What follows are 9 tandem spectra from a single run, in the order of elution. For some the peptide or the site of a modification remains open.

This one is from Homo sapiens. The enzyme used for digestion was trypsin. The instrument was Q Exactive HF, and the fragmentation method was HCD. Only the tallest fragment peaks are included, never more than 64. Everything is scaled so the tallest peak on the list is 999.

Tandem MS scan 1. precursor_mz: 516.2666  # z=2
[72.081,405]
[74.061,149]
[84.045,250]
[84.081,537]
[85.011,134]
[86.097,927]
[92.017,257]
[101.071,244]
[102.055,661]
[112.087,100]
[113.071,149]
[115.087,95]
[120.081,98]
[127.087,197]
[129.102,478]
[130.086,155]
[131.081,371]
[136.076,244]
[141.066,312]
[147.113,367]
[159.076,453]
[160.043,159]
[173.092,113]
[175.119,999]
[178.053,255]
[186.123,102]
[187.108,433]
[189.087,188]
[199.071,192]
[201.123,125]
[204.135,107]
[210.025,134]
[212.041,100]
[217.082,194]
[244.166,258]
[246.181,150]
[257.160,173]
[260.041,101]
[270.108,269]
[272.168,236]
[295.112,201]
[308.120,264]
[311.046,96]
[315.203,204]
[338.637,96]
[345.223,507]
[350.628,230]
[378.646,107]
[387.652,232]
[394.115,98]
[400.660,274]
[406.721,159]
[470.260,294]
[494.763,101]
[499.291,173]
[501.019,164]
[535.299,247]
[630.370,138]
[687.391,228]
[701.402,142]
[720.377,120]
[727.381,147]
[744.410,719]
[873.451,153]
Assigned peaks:
y1: 175.119
y3: 345.223
y6: 630.370
y7: 687.391
y8: 744.410
y9: 873.451
b2: 159.076
y8-NH3: 727.381
b2-H2O: 141.066
b3-H2O: 270.108
a2: 131.081
immonium E-H2O: 84.045
immonium L/I: 86.097
immonium E: 102.055
immonium R-NH3: 112.087
Candidate peptides:
  ASEGGGGK(carb)GIR: 0.90

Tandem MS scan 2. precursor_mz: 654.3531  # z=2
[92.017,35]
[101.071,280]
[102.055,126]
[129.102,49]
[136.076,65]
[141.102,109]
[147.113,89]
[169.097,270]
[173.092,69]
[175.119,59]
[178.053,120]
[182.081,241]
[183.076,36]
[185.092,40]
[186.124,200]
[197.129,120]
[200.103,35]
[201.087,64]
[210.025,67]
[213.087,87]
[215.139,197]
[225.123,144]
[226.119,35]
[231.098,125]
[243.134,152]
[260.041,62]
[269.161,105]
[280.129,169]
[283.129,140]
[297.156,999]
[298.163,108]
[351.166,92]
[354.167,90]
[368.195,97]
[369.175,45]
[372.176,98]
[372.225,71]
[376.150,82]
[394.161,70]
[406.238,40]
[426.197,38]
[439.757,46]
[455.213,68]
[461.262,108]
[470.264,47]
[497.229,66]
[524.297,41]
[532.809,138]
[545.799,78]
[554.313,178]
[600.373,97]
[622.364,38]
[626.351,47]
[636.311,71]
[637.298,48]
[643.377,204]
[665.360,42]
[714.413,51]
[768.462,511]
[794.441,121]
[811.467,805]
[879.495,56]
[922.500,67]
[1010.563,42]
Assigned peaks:
y1: 147.113
y5: 643.377
y6: 714.413
y7: 811.467
y7(2+): 406.238
y8(2+): 470.264
y9: 1010.563
y10(2+): 554.313
b2: 201.087
b4: 369.175
y1-H2O: 129.102
y5-NH3: 626.351
y7-NH3: 794.441
y8-NH3: 922.500
y8-H2O(2+): 461.262
y10-NH3(2+): 545.799
b2-H2O: 183.076
b3-H2O: 280.129
b4-H2O: 351.166
a1: 102.055
a2: 173.092
int PAQ: 297.156
int APAQ: 368.195
int PAPEK(carb)V: 665.360
immonium Q: 101.071
Candidate peptides:
  EAPAQPAPEK(carb)VK: 0.85
  something else: 0.15
Source protein: Splicing factor 3A subunit 2 (SF3A2, Q15428)
Location: 92-103
Protein's organism: Homo sapiens

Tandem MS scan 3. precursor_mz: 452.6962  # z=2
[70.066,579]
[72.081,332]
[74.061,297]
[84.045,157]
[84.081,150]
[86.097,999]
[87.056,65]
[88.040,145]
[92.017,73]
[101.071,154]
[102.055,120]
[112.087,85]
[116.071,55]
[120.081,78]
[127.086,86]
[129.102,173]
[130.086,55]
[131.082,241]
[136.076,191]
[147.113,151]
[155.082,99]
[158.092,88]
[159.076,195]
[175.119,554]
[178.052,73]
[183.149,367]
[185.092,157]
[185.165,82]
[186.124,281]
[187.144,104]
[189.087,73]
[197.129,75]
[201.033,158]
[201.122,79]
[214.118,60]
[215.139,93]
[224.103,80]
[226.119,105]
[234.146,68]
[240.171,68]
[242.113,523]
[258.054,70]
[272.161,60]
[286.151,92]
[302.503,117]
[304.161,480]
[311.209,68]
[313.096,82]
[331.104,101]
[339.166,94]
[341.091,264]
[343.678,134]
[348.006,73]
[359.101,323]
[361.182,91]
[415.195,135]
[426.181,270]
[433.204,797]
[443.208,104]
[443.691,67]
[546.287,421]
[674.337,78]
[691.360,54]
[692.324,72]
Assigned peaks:
y1: 175.119
y2: 304.161
y3: 433.204
y4: 546.287
b2: 201.033
b3: 258.054
b4: 359.101
y1-NH3: 158.092
y2-H2O: 286.151
y3-H2O: 415.195
y6-H2O(2+): 343.678
b4-H2O: 341.091
a4: 331.104
precursor-H2O(2+): 443.691
int GTL: 272.161
immonium T: 74.061
immonium E-H2O: 84.045
immonium L/I: 86.097
immonium E: 102.055
immonium R-NH3: 112.087
Candidate peptides:
  C(pyrocam)GGTLEER: 0.75
  something else: 0.25

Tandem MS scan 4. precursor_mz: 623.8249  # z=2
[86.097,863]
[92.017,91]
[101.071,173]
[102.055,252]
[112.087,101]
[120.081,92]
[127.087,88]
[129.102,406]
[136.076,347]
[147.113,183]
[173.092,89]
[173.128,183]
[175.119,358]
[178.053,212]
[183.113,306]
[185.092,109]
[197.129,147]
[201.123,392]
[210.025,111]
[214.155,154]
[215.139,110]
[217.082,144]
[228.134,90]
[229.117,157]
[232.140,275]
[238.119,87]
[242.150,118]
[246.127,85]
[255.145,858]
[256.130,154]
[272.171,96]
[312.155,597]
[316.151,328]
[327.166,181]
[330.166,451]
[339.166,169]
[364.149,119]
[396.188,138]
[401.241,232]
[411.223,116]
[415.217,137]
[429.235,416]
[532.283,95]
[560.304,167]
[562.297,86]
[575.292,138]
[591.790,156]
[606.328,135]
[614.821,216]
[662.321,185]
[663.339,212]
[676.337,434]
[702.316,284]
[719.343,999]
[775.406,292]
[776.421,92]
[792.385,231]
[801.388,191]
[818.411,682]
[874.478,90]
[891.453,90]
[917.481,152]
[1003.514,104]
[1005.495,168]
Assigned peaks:
y1: 175.119
y2: 232.140
y5: 575.292
y6: 662.321
y7: 719.343
y8: 818.411
y9: 917.481
b2: 201.123
b3: 330.166
b4: 429.235
y7-NH3: 702.316
y8-NH3: 801.388
b2-H2O: 183.113
b3-H2O: 312.155
b4-H2O: 411.223
a2: 173.128
a4: 401.241
precursor-H2O(2+): 614.821
int SE: 217.082
int EV: 229.117
int SEV: 316.151
int SEVV: 415.217
immonium L/I: 86.097
immonium E: 102.055
immonium R-NH3: 112.087
Candidate peptides:
  LSEVVGSGK(carb)DGR: 0.90
Source protein: Lipoamide acyltransferase component of branched-chain alpha-keto acid dehydrogenase complex, mitochondrial (DBT, P11182)
Location: 188-199
Protein's organism: Homo sapiens

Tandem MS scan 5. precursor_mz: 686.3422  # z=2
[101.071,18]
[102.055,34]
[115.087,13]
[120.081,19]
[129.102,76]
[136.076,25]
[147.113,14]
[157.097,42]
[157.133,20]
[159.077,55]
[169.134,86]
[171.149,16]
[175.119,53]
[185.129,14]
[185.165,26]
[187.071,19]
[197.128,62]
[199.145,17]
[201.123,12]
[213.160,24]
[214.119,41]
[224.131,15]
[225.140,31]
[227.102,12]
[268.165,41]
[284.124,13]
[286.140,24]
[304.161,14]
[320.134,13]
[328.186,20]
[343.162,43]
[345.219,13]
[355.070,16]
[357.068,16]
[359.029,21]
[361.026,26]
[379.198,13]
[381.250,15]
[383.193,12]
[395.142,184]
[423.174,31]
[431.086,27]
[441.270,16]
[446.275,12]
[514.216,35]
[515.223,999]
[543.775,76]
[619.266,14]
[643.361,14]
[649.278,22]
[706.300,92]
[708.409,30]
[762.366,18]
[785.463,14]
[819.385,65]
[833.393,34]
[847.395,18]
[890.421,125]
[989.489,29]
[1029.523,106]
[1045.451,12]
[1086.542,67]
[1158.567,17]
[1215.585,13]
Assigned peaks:
y1: 175.119
y2: 304.161
y4: 619.266
y5: 706.300
y6: 819.385
y7: 890.421
y8: 989.489
y9: 1086.542
y9(2+): 543.775
y10: 1215.585
b2: 157.097
b3: 286.140
b4: 383.193
a2: 129.102
int PVA: 268.165
int GEP: 284.124
int PVAL: 381.250
immonium E: 102.055
Candidate peptides:
  VGEPVALSEE(cam)ER: 0.35
  VGEPVALSE(cam)EER: 0.35
  something else: 0.30
These differ only in where the modification sits.

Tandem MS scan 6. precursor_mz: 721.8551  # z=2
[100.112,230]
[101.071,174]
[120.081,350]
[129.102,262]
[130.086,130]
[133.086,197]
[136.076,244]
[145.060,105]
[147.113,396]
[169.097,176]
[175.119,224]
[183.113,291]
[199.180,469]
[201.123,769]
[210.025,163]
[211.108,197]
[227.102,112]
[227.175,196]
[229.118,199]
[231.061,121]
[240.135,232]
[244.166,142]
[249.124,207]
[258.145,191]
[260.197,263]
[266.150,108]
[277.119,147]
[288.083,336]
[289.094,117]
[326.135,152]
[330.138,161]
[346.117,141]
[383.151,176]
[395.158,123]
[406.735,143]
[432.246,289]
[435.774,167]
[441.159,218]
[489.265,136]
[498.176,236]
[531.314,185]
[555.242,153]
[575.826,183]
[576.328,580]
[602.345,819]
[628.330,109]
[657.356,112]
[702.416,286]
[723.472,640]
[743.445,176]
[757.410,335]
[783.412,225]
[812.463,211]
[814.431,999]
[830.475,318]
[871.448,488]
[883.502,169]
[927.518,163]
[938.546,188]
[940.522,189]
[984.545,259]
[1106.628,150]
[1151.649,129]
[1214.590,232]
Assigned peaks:
y1: 147.113
y2: 260.197
y4: 432.246
y5: 531.314
y7: 814.431
y8: 871.448
y9: 984.545
y11: 1214.590
b2: 229.118
y1-H2O: 129.102
y1-NH3: 130.086
b2-H2O: 211.108
b3-H2O: 326.135
b4-H2O: 441.159
a2: 201.123
int PE(cam)VGD: 555.242
Candidate peptides:
  EVDDLGPE(cam)VGDIK: 0.40
  EVDD(cam)LGPEVGDIK: 0.20
  EVD(cam)DLGPEVGDIK: 0.05
  EVDDLGPEVGD(cam)IK: 0.05
  something else: 0.30
These differ only in where the modification sits.

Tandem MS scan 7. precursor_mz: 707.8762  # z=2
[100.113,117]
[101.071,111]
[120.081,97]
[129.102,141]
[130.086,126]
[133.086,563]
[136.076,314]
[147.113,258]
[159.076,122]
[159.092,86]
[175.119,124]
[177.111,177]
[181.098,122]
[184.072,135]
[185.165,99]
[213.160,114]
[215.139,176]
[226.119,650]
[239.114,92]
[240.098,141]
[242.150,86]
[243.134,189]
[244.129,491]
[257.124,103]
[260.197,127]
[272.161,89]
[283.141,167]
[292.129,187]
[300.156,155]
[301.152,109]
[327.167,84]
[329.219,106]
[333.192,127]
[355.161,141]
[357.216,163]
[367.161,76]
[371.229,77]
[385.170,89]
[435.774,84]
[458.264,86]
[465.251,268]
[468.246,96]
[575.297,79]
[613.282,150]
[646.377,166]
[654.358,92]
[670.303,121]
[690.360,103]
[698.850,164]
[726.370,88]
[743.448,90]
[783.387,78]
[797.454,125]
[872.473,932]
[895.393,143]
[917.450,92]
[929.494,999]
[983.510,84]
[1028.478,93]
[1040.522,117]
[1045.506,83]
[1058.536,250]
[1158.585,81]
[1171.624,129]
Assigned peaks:
y1: 147.113
y2: 260.197
y6: 646.377
y8: 929.494
y8(2+): 465.251
y9: 1058.536
y10: 1171.624
b3: 244.129
b4: 357.216
y1-H2O: 129.102
y1-NH3: 130.086
y3-H2O: 371.229
y9-H2O: 1040.522
b3-H2O: 226.119
b5-H2O: 468.246
a4: 329.219
int PE(cam)GTVE: 670.303
Candidate peptides:
  GSVLEPE(cam)GTVEIK: 0.70
  something else: 0.30

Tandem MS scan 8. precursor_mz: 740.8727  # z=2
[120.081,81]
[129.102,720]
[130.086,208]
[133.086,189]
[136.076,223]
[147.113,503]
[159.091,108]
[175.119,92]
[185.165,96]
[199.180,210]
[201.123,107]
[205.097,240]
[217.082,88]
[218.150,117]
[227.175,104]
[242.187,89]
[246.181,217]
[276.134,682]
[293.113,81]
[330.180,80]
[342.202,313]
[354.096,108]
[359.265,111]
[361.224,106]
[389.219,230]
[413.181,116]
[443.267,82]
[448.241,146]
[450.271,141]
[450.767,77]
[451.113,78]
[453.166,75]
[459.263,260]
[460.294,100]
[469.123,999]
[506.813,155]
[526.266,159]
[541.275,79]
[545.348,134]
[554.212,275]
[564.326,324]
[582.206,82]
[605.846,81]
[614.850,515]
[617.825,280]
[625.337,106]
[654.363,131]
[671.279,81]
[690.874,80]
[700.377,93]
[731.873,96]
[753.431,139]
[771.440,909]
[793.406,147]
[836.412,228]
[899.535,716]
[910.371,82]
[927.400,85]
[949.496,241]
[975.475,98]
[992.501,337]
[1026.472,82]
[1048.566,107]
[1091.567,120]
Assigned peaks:
y1: 147.113
y2: 246.181
y3: 359.265
y4: 545.348
y6: 771.440
y7: 899.535
y7(2+): 450.271
y8(2+): 506.813
y9(2+): 564.326
y10(2+): 614.850
b3: 354.096
b4: 469.123
b5: 582.206
y1-H2O: 129.102
y1-NH3: 130.086
y6-H2O: 753.431
y10-H2O(2+): 605.846
b4-H2O: 451.113
a5: 554.212
int TD: 217.082
int IK: 242.187
int PEW: 413.181
int PEWL: 526.266
int KPEW: 541.275
int PEWLV: 625.337
immonium W: 159.091
Candidate peptides:
  TC(triox)TDIKPEWLVK: 0.90
Source protein: ATP-dependent RNA helicase DHX15 (DHX15, O43143)
Location: 749-760
Protein's organism: Homo sapiens

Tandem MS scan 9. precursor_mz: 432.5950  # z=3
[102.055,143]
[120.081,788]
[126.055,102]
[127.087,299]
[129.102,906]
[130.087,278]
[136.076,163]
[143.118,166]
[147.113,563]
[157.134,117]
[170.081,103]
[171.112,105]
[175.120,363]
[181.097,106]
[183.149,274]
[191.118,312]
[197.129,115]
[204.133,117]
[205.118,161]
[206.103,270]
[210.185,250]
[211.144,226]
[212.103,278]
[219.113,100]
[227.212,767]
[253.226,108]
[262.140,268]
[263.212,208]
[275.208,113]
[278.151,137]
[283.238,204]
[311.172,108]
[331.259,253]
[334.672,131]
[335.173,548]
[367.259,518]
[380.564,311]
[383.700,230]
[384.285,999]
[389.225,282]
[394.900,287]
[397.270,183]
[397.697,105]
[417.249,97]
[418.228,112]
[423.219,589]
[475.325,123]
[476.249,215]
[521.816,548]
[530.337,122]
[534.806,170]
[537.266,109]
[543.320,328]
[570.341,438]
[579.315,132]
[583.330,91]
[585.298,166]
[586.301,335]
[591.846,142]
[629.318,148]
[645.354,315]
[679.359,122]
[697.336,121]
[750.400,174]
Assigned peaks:
y1: 147.113
y2: 275.208
y4: 475.325
y9(2+): 543.320
y10(2+): 591.846
y10(3+): 394.900
b2: 211.144
y1-H2O: 129.102
y1-NH3: 130.087
y9-NH3(2+): 534.806
y10-NH3(2+): 583.330
a2: 183.149
immonium E: 102.055
Candidate peptides:
  IPPNVEK(carb)SIKK: 0.30
  something else: 0.70